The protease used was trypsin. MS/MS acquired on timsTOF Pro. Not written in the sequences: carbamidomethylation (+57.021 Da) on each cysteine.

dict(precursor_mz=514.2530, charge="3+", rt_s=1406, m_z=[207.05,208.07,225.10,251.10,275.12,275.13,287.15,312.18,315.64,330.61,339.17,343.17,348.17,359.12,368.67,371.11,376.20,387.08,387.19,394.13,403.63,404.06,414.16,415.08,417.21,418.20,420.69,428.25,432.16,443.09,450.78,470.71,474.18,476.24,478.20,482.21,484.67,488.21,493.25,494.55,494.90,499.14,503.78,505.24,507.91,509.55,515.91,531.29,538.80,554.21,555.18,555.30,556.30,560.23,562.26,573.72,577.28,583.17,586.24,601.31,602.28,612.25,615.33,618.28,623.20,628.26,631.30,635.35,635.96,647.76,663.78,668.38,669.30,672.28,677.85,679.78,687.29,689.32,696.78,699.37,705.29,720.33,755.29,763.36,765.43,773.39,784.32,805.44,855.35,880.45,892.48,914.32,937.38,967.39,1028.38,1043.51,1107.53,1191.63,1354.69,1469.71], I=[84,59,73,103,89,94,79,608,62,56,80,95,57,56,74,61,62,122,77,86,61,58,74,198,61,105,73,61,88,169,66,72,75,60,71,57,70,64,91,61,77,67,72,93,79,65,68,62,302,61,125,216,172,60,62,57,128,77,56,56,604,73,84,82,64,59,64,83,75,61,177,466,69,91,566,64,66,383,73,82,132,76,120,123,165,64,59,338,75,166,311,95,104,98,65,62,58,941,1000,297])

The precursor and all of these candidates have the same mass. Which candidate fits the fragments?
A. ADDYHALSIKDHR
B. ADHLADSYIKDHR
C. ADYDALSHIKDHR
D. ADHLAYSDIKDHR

C, namely ADYDALSHIKDHR.

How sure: confident
Interpreted peaks:
ion	m/z
y2	312.18
y4	555.30
y5	668.38
y6	805.44
y7	892.48
y9 2+	538.80
y10	1191.63
y11	1354.69
y11 2+	677.85
y12	1469.71
b8-H2O	855.35
DALS internal	387.19
DYD internal	394.13